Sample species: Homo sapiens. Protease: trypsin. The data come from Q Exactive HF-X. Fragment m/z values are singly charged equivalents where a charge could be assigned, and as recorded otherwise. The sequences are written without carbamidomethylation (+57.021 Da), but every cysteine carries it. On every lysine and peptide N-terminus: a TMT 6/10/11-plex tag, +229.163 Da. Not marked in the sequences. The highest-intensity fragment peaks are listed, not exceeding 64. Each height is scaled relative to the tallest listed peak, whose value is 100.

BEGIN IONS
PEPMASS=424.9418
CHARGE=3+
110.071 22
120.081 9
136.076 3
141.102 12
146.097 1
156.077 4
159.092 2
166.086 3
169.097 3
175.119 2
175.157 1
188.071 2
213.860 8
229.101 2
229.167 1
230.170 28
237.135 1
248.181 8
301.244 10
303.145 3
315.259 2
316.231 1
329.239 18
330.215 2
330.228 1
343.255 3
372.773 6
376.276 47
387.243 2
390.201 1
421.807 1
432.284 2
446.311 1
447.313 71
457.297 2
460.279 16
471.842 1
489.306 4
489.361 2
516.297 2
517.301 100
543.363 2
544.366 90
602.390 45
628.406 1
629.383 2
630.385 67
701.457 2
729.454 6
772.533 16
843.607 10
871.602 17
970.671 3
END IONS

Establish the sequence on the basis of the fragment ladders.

In neutral form, the 3+ precursor at m/z 424.9418 has a mass of 1271.804 Da.

y series | from C-terminus | start H2O + H+ (19.018):
y1 376.276: +357.258 = K(+229.16)
y2 447.313: +71.037 = A
y3 544.366: +97.053 = P
The whole peptide (MH+) lies 728.44 above the last y ion, matching a stretch that the mass alone does not identify

Take a proton (1.007) as the start and read the b series from the N-terminus:
b1 329.239: +328.232 = V with the terminal +229.16
b2 460.279: +131.040 = M
b3 517.301: +57.022 = G
b4 630.385: +113.084 = L/I
b5 729.454: +99.069 = V
Delta mass, final b ion to full peptide (MH+ minus water): 525.35 = a stretch that the mass alone does not identify

The matching peptide is VMGLVPAK; 1271.804 Da is its calculated mass. Note that the steps do not separate L from I.

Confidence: secure, 99%
Annotated peaks: 141.102 [internal PA-28] | 169.097 [internal PA] | 230.170 [tag ion] | 301.244 [a(1)] | 329.239 [b(1)] | 376.276 [y(1)] | 432.284 [a(2)] | 447.313 [y(2)] | 460.279 [b(2)] | 489.306 [a(3)] | 517.301 [b(3)] | 544.366 [y(3)] | 602.390 [a(4)] | 630.385 [b(4)] | 701.457 [a(5)] | 729.454 [b(5)]